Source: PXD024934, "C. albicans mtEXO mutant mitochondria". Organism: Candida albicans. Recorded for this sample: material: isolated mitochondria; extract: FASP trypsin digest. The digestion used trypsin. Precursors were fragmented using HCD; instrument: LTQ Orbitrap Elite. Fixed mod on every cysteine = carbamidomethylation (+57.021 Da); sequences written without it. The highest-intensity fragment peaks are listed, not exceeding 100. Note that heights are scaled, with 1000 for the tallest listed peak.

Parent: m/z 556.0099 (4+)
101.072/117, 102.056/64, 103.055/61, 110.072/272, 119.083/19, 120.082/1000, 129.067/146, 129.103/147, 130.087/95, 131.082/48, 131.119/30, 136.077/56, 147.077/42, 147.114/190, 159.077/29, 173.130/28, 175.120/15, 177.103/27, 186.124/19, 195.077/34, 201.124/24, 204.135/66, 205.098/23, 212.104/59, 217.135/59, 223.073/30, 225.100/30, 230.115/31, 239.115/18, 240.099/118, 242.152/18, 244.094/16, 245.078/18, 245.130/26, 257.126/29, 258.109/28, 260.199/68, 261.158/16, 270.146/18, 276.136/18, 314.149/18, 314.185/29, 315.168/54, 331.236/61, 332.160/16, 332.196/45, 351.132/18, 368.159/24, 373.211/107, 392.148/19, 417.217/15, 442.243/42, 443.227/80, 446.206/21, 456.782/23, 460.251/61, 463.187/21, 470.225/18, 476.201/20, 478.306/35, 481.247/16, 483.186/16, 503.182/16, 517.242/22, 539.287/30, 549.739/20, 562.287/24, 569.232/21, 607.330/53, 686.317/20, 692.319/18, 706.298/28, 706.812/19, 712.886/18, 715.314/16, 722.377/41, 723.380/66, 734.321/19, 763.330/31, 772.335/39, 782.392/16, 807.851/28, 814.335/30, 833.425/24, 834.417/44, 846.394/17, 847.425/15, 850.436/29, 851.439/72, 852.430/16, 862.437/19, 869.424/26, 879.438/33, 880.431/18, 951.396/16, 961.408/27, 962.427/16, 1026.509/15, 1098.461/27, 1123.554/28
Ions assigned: 147.11 (y1 +K) | 204.14 (y2 +G) | 332.20 (y3 +Q) | 460.25 (y4 +Q) | 607.33 (y5 +F) | 879.44 (y8 +SNA) | 1026.51 (y9 +F) | 1123.55 (y10 +P) | 562.29 (y10^2) | 846.39 (y15^2) | 205.10 (b2 +FG) | 961.41 (b9) | 1098.46 (b10 +H) | 549.74 (b10^2) | 715.31 (b13^2 +PFS) | 772.34 (b14^2 +N) | 807.85 (b15^2 +A) | 692.32 (b19^3) | 129.10 (y1-H2O) | 130.09 (y1-NH3) | 186.12 (y2-H2O) | 314.19 (y3-H2O) | 315.17 (y3-NH3) | 442.24 (y4-H2O) | 443.23 (y4-NH3) | 706.30 (b13-H2O^2) | 706.81 (b13-NH3^2) | 763.33 (b14-H2O^2) | 177.10 (a2) | 131.08 (int GT-CO) | 159.08 (int GT) | 217.14 (int PF-CO) | 225.10 (int SH) | 230.12 (int EQ-CO) | 240.10 (int EQ-H2O) | 245.13 (int PF) | 257.13 (int QQ) | 258.11 (int EQ) | 276.14 (int FQ) | 314.15 (int QQG) | 332.16 (int PFS) | 446.21 (int PFSN) | 517.24 (int PFSNA) | 101.07 (imm(Q)) | 102.06 (imm(E)) | 110.07 (imm(H)) | 120.08 (imm(F))
Candidate peptides:
1. FGTSHSSEQHPFSNAFQQGK - 99%
Mods: none; Mass error: +5.4 ppm; Explained intensity: 66%; Bonds covered: 13 of 19; From protein: Dihydroorotate dehydrogenase (quinone), mitochondrial (URA9, Q874I4); Protein positions: 200-219; Protein's organism: Candida albicans